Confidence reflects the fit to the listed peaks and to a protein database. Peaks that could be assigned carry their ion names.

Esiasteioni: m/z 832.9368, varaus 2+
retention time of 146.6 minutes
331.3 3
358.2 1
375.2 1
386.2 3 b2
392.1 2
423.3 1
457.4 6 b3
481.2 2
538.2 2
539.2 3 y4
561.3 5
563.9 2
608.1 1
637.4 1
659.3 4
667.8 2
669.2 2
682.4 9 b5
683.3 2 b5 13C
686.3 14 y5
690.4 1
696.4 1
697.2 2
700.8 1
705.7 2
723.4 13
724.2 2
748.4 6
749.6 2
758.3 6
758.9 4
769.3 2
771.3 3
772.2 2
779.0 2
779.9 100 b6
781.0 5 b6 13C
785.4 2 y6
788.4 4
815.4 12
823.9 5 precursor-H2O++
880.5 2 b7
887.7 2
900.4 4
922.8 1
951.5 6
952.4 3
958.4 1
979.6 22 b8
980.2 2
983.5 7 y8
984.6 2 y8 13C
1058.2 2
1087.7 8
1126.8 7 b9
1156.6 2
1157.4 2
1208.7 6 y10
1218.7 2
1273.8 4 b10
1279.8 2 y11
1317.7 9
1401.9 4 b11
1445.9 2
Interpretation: (+229.16)-GVAPQPTVFFQNM
Posterior probability: 99%
Also possible: none found
PTMs: a TMT 6/10/11-plex tag on the N-terminus | Formula: C74[13C]4H118N17[15N]O20S | Calculated mass: 1663.8595 Da | Precursor mass error: -0.3 ppm | Explained intensity: 59% | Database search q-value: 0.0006 | From protein: BOS complex subunit NCLN (PAPYR_1996, A0ABQ8UQJ0) | Measured neutral mass: 1663.859 Da

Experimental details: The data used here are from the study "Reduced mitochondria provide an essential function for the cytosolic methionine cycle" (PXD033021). The sample was sourced from Paratrimastix pyriformis. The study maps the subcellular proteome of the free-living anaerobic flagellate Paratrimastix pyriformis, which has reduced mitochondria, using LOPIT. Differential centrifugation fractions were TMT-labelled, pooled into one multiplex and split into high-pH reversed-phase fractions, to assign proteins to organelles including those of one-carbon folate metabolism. Experimental condition: material: cells; tmt channels: differential centrifugation subcellular fractions (LOPIT). Enzyme used for proteolysis: trypsin. The mass spectrometer used was Orbitrap Fusion, with CID as the fragmentation method. The fragment scans are low resolution (about ±0.5 m/z).